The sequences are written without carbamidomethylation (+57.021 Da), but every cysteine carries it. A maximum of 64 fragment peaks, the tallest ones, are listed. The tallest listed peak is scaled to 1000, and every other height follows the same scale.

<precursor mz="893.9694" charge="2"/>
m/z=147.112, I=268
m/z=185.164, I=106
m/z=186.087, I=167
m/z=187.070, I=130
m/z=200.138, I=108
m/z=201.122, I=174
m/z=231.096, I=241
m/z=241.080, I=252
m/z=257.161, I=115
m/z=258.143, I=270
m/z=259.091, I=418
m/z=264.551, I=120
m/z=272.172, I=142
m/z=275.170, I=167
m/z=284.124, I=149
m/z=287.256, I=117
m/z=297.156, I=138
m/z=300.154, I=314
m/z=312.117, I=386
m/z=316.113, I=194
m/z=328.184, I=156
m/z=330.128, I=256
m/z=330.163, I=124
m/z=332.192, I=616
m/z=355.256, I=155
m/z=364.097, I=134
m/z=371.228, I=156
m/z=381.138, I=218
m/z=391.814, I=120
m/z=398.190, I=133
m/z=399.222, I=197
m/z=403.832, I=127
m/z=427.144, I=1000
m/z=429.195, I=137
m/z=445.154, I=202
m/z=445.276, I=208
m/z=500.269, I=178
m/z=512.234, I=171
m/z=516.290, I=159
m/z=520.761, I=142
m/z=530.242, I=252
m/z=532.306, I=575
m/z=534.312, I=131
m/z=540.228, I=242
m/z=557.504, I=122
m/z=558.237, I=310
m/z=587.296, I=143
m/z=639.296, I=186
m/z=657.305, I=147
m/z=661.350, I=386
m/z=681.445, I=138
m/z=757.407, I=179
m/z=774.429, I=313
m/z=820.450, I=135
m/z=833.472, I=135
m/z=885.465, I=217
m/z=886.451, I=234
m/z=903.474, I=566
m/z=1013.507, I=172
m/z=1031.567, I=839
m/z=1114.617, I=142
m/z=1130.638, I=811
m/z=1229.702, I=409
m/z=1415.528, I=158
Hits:
#1 EEADLVVKEIESLGQK (confidence 99%)
Chemical formula: C77H131N19O29; Precursor error: -6.6 ppm; Explained intensity: 80%; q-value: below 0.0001; From protein: Short-chain dehydrogenase/reductase SDR (Fjoh_4280, A5FBX9); Protein positions: 41-56; Species: Flavobacterium johnsoniae
Fragment annotation: 147.112: y1 +K, 275.170: y2 +Q, 332.192: y3 +G, 445.276: y4 +L, 532.306: y5 +S, 661.350: y6 +E, 774.429: y7 +I, 903.474: y8 +E, 1031.567: y9 +K, 516.290: y9++, 1130.638: y10 +V, 1229.702: y11 +V, 259.091: b2 +EE, 330.128: b3 +A, 445.154: b4 +D, 558.237: b5 +L, 657.305: b6 +V, 1013.507: b9 +VKE, 257.161: y2-H2O, 258.143: y2-NH3, 757.407: y7-NH3, 886.451: y8-NH3, 820.450: y15-H2O++, 241.080: b2-H2O, 312.117: b3-H2O, 427.144: b4-H2O, 540.228: b5-H2O, 639.296: b6-H2O, 231.096: a2, 530.242: a5, 885.465: parent-NH3++, 186.087: internal-GQ, 187.070: internal-AD, 201.122: internal-SL, 300.154: internal-ADL, 316.113: internal-EAD, 328.184: internal-DLV, 330.163: internal-IES, 371.228: internal-KEI, 399.222: internal-ADLV, 429.195: internal-EADL, 500.269: internal-KEIE

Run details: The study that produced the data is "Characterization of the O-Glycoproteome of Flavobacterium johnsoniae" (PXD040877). Sample species: Flavobacterium johnsoniae UW101. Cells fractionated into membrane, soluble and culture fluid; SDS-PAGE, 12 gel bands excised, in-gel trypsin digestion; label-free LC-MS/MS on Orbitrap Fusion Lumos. Conditions of this sample: strain: UW101; material: soluble fraction; extract: SDS-PAGE gel bands, trypsin digest. For digestion, trypsin was used. The mass spectrometer was Orbitrap Fusion Lumos.